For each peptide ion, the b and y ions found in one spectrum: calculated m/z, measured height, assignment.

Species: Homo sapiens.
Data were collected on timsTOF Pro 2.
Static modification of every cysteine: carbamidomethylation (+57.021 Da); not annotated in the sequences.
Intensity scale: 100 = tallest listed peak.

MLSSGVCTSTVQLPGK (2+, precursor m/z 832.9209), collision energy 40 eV
301.187	100	y3
332.164	26	b3
414.271	59	y4
419.196	43	b4
476.217	8	b5
542.330	93	y5
575.286	29	b6
641.398	61	y6
735.316	57	b7
742.446	53	y7
829.478	46	y8
836.364	50	b8
930.525	28	y9
1024.444	61	b10
1090.556	50	y10
1123.512	30	b11
1189.625	38	y11
1246.646	62	y12
1251.571	37	b12
1333.678	6	y13
1364.655	22	b13
1420.710	69	y14

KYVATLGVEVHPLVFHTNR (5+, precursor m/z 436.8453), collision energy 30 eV
264.138	32	y4++
289.162	18	y2
292.166	20	b2
337.672	22	y5++
390.210	14	y3
391.234	43	b3
462.271	38	b4
492.275	19	y8++
527.268	55	y4
560.804	22	y9++
563.319	27	b5
674.337	96	y5
674.860	26	y11++
676.403	14	b6
704.403	10	b13++
724.394	18	y12++
733.424	26	b7
773.405	46	y6
827.472	10	b15++
832.493	10	b8
886.489	6	y7
961.535	16	b9
983.542	100	y8
1120.601	16	y9
1219.669	15	y10

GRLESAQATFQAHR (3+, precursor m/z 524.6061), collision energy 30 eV
383.215	75	y3
511.274	81	y4
614.326	100	b6
658.342	71	y5
742.384	80	b7
759.390	62	y6
830.427	67	y7

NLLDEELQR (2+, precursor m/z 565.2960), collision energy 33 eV
228.134	9	b2
303.178	3	y2
341.218	5	b3
416.262	10	y3
456.245	4	b4
545.304	15	y4
585.288	2	b5
674.347	32	y5
714.330	2	b6
789.374	80	y6
827.415	2	b7
902.458	100	y7
1015.542	4	y8

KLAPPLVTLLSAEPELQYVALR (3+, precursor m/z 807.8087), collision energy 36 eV
313.223	56	b3
359.240	52	y3
410.276	38	b4
410.768	60	b8++
458.309	49	y4
467.310	100	b9++
507.329	30	b5
523.852	72	b10++
544.809	74	y9++
567.368	81	b11++
609.330	55	y10++
620.413	44	b6
621.372	30	y5
667.408	70	b13++
719.481	33	b7
749.430	28	y6
780.456	48	b15++
801.448	35	y14++
820.529	61	b8
862.515	30	y7
901.507	26	y16++
933.613	40	b9
991.557	56	y8
1032.093	33	b19++
1046.697	55	b10
1055.101	62	y19++
1088.610	87	y9
1090.620	35	y20++
1133.729	21	b11
1204.766	66	b12
1217.652	51	y10
1288.690	12	y11
1333.809	27	b13
1375.722	25	y12

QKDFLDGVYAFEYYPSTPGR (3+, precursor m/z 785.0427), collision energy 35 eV
307.666	14	y6++
329.193	13	y3
389.198	26	y7++
430.241	15	y4
452.232	16	b8++
517.273	20	y5
519.256	9	b4
533.764	16	b9++
535.251	8	y9++
569.282	10	b10++
608.785	11	y10++
614.326	100	y6
632.340	6	b5
642.817	9	b11++
707.338	24	b12++
747.367	8	b6
775.370	14	y13++
777.389	29	y7
788.870	17	b13++
804.389	9	b7
861.394	8	y15++
870.401	11	b14++
903.457	16	b8
940.452	19	y8
1066.520	9	b9
1069.495	11	y9
1137.557	17	b10
1216.563	7	y10
1284.626	4	b11
1287.600	9	y11
1413.668	7	b12
1450.664	2	y12
1576.732	4	b13

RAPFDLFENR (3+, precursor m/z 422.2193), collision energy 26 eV
289.162	32	y2
325.198	31	b3
418.204	100	y3
472.267	55	b4
565.273	87	y4
587.294	46	b5
678.357	30	y5
700.378	28	b6
793.384	22	y6
847.446	25	b7

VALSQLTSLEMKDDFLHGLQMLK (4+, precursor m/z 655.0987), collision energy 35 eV
413.734	52	y7++
499.287	50	b5
519.296	74	y4
543.810	37	y9++
601.324	39	y10++
612.372	41	b6
689.401	26	y6
722.884	23	y12++
826.460	13	y7
909.468	41	y15++
913.535	6	b9
939.544	5	y8
952.984	64	y16++
1003.508	100	y17++
1060.050	41	y18++
1316.667	11	y11

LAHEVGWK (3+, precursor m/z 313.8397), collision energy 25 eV
322.187	46	b3
333.192	58	y2
378.195	34	y6++
390.214	99	y3
451.230	30	b4
489.282	100	y4
618.325	59	y5
755.383	34	y6

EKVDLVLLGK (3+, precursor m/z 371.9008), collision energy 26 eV
204.134	30	y2
258.145	24	b2
317.218	33	y3
357.213	41	b3
430.302	100	y4
472.240	20	b4
529.371	17	y5
585.324	49	b5
642.455	9	y6
684.393	18	b6
797.477	41	b7